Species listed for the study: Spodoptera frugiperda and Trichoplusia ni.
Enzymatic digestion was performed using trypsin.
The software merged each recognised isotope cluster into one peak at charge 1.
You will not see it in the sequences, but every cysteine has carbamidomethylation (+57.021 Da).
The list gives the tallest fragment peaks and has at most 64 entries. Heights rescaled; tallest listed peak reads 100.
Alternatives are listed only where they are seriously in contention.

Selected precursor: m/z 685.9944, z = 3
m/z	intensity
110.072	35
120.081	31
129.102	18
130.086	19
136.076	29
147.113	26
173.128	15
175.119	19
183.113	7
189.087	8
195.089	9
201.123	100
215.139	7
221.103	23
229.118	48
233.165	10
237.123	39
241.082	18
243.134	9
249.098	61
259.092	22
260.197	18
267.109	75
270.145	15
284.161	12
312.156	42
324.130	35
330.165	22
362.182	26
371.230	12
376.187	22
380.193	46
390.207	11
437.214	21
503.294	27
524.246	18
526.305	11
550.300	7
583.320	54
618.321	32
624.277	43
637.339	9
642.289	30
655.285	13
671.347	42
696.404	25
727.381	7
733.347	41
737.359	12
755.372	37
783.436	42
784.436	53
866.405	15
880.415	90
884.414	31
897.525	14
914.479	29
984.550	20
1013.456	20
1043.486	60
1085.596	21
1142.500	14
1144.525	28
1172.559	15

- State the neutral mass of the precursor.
  2054.961 Da, found by subtracting 1.00728 from the m/z and multiplying the difference by 3.

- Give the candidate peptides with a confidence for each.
    EHLFDLEEEMSIGHEIK	0.99

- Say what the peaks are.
  m/z 201.123: SI internal
m/z 267.109: b2
m/z 249.098: b2-H2O
m/z 583.320: y5
m/z 229.118: DL internal
m/z 380.193: b3
m/z 624.277: b5-H2O
m/z 783.436: y7
m/z 755.372: b6
m/z 324.130: GHE internal
m/z 110.072: imm(H)
m/z 884.414: b7
m/z 120.081: imm(F)
m/z 642.289: b5
m/z 914.479: y8
m/z 362.182: b3-H2O
m/z 147.113: y1
m/z 696.404: y6
m/z 376.187: LFD internal
m/z 259.092: EE internal
m/z 437.214: IGHE internal
m/z 1013.456: b8
m/z 130.086: y1-NH3
m/z 260.197: y2
m/z 129.102: y1-H2O
m/z 241.082: EE-H2O internal
m/z 1172.559: y10
m/z 866.405: b7-H2O
m/z 173.128: SI-CO internal
m/z 1142.500: b9
m/z 737.359: b6-H2O
m/z 371.230: y3-H2O
m/z 243.134: LE internal
m/z 195.089: GH internal
m/z 183.113: SI-H2O internal
m/z 727.381: a6
m/z 215.139: LE-CO internal

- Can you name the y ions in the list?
  y1, y2, y5, y6, y7, y8 and y10.

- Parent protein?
  MYG1 exonuclease isoform X1 (LOC118278194, A0A9R0DHC9, Spodoptera frugiperda), residues 265 to 281 (not unique: other genes encoding it, 1).

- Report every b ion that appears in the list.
  b2, b3, b5, b6, b7, b8 and b9.

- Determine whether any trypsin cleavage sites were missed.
  No missed sites.